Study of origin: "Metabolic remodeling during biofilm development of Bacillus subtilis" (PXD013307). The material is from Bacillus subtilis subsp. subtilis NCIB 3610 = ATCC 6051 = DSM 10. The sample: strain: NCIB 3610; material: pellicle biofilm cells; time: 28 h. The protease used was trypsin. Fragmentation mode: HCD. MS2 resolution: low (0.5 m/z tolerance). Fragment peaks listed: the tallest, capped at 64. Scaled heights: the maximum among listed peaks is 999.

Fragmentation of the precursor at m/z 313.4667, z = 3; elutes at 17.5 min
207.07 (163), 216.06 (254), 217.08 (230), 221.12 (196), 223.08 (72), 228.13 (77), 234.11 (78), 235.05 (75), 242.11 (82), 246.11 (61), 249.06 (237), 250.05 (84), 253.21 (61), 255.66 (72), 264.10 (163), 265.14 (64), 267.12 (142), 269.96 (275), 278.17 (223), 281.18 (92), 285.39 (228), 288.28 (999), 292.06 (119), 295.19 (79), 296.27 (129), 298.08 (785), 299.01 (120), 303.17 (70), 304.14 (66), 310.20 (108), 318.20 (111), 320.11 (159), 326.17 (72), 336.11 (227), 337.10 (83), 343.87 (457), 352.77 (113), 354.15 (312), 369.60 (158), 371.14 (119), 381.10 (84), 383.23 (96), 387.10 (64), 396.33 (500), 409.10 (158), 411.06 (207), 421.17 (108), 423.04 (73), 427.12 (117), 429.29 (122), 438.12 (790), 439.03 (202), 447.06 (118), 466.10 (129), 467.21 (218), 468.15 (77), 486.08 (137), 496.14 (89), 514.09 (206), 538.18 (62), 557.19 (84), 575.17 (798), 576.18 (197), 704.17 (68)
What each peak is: 278.17 [y2 +MK], 438.12 [y3 +C(+57.02)], 575.17 [y4 +H], 288.28 [y4++], 704.17 [y5 +E], 352.77 [y5++], 396.33 [y6++ +S], 207.07 [a2], 336.11 [a3], 439.03 [y3 isotope], 576.18 [y4 isotope]
Possible sequences:
1. FSEHC(+57.02)MK, probability 0.98
Modified residues: carbamidomethylation on C5
Calculated monoisotopic mass: 937.3786 Da
Matched intensity: 36%
Organism: Bacillus subtilis
Measured neutral mass: 937.378 Da